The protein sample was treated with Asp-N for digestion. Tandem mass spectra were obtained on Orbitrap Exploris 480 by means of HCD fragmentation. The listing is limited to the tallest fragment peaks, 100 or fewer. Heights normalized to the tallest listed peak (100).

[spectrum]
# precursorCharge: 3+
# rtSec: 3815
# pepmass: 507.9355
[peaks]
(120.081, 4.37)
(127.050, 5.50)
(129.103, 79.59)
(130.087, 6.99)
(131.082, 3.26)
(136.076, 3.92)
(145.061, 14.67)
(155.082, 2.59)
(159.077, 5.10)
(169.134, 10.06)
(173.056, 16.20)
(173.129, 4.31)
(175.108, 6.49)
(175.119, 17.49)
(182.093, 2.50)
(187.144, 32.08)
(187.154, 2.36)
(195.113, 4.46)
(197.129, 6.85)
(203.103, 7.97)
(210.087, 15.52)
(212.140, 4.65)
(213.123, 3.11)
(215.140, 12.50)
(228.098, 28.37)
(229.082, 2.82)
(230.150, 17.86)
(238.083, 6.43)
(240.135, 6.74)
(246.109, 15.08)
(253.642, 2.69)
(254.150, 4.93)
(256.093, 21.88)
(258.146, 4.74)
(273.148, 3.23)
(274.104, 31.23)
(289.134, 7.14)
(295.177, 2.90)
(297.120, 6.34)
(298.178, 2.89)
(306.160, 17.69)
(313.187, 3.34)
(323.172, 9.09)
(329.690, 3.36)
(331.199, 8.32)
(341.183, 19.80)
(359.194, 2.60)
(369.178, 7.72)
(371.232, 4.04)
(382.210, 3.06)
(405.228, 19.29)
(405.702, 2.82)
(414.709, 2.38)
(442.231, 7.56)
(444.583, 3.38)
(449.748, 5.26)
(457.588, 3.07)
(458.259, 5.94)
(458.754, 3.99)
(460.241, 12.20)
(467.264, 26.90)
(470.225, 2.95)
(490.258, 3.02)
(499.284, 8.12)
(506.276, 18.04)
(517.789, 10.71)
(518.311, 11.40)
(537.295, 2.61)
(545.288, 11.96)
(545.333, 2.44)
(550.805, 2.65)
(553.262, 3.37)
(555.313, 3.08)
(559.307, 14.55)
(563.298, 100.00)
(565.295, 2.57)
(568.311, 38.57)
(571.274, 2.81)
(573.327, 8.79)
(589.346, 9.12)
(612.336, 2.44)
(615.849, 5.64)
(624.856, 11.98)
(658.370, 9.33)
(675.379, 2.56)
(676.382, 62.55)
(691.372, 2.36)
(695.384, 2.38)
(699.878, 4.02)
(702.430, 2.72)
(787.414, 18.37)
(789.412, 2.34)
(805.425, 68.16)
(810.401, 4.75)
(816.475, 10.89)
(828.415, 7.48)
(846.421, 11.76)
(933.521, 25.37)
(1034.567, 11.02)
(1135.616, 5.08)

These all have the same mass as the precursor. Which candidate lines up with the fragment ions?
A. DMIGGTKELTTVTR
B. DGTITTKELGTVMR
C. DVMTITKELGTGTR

B, sequence DGTITTKELGTVMR. A count of matched b and y ions gives 1 for A, 20 for B and 2 for C.

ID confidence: 0.99
Ion assignments:
- 563.30: y5
- 805.43: y7
- 676.38: y6
- 568.31: y10(2+)
- 187.14: internal TI-28
- 274.10: b3
- 467.26: y8(2+)
- 933.52: y8
- 256.09: b3-18
- 405.23: y3
- 787.41: y7-18
- 506.28: y4
- 230.15: internal TK
- 306.16: y2
- 175.12: y1
- 173.06: b2
- 246.11: a3
- 145.06: a2
- 559.31: y10-18(2+)
- 215.14: internal TI
- 460.24: internal TTKE
- 624.86: y11(2+)
- 545.29: y5-18
- 846.42: b8
- 1034.57: y9
- 517.79: y9(2+)
- 658.37: y6-18
- 331.20: internal TTK
- 203.10: internal TT
- 369.18: b4-18
- 828.42: b8-18
- 289.13: y2-17
- 197.13: internal TI-18
- 240.14: internal KE-18
- 175.11: internal TT-28
- 458.26: y8-18(2+)
- 615.85: y11-18(2+)
- 159.08: internal GT
- 1135.62: y10
- 258.15: internal KE
- 212.14: internal TK-18
- 371.23: internal KEL
- 458.75: y8-17(2+)
- 329.69: y6-18(2+)
- 313.19: internal TTK-18
- 131.08: internal GT-28
- 273.15: y5-18(2+)
- 470.23: b5-18
- 571.27: b6-18
- 253.64: y4(2+)
- 359.19: b7(2+)
- 675.38: y12(2+)
- 414.71: b8-18(2+)